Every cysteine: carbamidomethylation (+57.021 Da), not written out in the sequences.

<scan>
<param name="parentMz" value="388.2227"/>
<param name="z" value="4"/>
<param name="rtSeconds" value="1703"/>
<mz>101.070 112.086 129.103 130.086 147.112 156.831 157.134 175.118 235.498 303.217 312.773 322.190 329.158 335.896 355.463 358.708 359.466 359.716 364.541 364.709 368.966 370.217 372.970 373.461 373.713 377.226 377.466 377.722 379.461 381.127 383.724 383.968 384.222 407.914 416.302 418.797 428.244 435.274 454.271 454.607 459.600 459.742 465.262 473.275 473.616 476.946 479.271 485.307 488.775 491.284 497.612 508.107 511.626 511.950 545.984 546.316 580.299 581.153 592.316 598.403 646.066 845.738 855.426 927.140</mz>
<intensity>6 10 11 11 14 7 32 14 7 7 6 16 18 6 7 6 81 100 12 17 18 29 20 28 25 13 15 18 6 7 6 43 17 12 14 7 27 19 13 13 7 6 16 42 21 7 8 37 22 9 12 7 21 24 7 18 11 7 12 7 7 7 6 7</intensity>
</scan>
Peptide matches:
1. DGRLPRTYRLFR (99%)
Modified residues: none | Molecular formula: C69H112N24O17 | Species: Homo sapiens | Residues the ladder does not order: G2-R3, P5-R6, Y8-R9
Peak annotations: 359.716 y11^4 iso1 | 359.466 y11^4 | 383.968 p-17^4 | 370.217 y8^3 | 428.244 y6^2 | 435.274 y3 | 377.722 y5^2 | 546.316 y8-17^2 | 329.158 b3 | 384.222 p-17^4 iso1 | 322.190 y2 | 175.118 y1 | 407.914 y9^3 | 112.086 imm(R-17) | 383.724 p-18^4

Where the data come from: Organism: Homo sapiens. The protein sample was treated with trypsin for digestion. Fragmentation used: HCD.